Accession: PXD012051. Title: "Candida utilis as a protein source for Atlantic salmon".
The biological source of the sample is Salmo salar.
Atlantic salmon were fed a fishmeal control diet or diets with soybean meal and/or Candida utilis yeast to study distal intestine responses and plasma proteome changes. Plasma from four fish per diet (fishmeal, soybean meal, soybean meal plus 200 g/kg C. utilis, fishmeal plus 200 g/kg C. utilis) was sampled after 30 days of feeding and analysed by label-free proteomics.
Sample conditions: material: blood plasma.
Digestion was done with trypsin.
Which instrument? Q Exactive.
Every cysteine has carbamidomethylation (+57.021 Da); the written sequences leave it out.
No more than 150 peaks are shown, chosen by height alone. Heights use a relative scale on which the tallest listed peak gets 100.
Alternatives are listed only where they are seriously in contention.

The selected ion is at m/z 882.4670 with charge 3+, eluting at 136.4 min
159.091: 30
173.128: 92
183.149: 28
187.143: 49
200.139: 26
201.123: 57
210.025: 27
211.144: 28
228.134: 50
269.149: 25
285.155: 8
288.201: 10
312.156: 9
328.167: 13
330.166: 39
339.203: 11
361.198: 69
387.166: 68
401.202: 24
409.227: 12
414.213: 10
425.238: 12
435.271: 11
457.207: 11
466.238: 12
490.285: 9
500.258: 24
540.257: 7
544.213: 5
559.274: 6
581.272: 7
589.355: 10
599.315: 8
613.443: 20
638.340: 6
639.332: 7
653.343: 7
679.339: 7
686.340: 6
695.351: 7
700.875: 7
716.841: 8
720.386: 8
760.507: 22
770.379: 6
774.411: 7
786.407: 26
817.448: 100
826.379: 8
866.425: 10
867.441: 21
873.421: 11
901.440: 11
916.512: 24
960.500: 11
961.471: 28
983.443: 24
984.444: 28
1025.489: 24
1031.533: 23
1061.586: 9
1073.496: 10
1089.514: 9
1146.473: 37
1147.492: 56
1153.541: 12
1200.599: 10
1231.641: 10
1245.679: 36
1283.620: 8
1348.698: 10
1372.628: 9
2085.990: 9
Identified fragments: 159.091 [imm W] | 173.128 [a2] | 201.123 [b2] | 285.155 [int. AVN] | 312.156 [b3-H2O] | 328.167 [int. VPM] | 330.166 [b3] | 401.202 [b4] | 409.227 [y7++] | 414.213 [int. NIW] | 425.238 [int. LDVP] | 490.285 [y4] | 589.355 [y5] | 817.448 [y7] | 916.512 [y8] | 1031.533 [y9] | 1245.679 [y11]
Call: SLEAVNIWMDKITLDVPMVETLK, 90%
PTMs: none; Elemental formula: C119H197N27O36S2; Calculated mass: 2644.3856 Da; Precursor error: -2.4 ppm; Bonds covered: 9 of 22; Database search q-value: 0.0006; Protein's organism: Salmo salar